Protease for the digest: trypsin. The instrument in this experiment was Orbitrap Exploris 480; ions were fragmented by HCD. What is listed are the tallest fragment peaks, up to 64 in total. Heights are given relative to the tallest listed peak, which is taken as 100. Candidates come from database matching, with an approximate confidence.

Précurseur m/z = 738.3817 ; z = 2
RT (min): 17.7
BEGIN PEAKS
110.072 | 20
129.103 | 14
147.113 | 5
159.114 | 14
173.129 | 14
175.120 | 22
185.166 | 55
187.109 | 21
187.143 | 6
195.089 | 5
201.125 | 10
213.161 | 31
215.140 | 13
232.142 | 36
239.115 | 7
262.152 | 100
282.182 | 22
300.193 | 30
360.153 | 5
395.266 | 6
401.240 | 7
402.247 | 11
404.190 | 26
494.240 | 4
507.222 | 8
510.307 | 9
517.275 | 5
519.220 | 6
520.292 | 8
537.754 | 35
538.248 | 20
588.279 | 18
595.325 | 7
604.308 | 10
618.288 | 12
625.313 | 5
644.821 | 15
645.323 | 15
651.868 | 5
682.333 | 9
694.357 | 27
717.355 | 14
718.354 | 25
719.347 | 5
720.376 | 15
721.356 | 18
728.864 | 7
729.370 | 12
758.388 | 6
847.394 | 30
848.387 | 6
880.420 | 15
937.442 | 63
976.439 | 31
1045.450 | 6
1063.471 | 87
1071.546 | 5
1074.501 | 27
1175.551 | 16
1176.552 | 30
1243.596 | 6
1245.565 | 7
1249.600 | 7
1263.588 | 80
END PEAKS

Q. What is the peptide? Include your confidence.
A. IVSLSEENSDQVR
Estimated confidence: high
Other possibilities: none found

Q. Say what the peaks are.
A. 175.12 [y1 +R]; 402.25 [y3 +QV]; 517.28 [y4 +D]; 604.31 [y5 +S]; 718.35 [y6 +N]; 847.39 [y7 +E]; 976.44 [y8 +E]; 1063.47 [y9 +S]; 1176.55 [y10 +L]; 1263.59 [y11 +S]; 213.16 [b2 +IV]; 300.19 [b3 +S]; 1074.50 [b10]; 1045.45 [y9-H2O]; 1245.57 [y11-H2O]; 282.18 [b3-H2O]; 395.27 [b4-H2O]; 185.17 [a2]; 729.37 [precursor-H2O 2+]; 173.13 [int(SL-CO)]; 201.13 [int(SL)]
Likely also present: SVLTHGYVVDGDGR (2+), giving 187.11 [b2]; 232.14 [y2]; 401.24 [b4]; 404.19 [y4]; 519.22 [y5]; 595.33 [b6]; 618.29 [y6]; 717.36 [y7]; 758.39 [b7]; 880.42 [y8]; 937.44 [y9]; 1071.55 [b10]; 1175.55 [y11]; 1243.60 [b12]